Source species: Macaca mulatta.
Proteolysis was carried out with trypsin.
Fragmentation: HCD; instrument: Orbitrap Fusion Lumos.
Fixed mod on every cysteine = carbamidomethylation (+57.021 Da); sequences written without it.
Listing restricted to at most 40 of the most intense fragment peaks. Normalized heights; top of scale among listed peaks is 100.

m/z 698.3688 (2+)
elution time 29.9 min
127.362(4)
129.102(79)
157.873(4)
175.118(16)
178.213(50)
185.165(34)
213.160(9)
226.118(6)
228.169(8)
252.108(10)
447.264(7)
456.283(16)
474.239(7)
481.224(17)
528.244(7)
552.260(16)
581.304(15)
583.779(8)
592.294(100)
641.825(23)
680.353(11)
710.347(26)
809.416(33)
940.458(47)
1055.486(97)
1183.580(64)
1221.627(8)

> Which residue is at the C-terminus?
Arginine, written R.

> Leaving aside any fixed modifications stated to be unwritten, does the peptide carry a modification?
No, there is none to report.

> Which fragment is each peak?
y1 (175.118) | a2 (185.165) | b2 (213.160) | int(VK) (228.169) | b4 (456.283) | int(VKDM) (474.239) | y8^2 (528.244) | y4 (581.304) | y9-NH3^2 (583.779) | y9^2 (592.294) | y10^2 (641.825) | y5 (710.347) | y6 (809.416) | y7 (940.458) | y8 (1055.486) | y9 (1183.580) | b10 (1221.627)

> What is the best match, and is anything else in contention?
LVKDMVEYKDR
ID confidence: almost certain
Other possibilities: nothing close

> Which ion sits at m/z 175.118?
The peak at m/z 175.118 is assigned to y1, which represents the last residue (R), charge 1+.

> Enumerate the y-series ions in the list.
y1, y4, y5, y6, y7, y8, y9 and y10.

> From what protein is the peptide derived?
Afamin (AFM, A0A5F7ZHW4), residues 66 to 76; it is shared, with other genes numbering 1.

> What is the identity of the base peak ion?
The m/z 592.294 peak is y9^2, meaning the last 9 residues (KDMVEYKDR), charge 2+.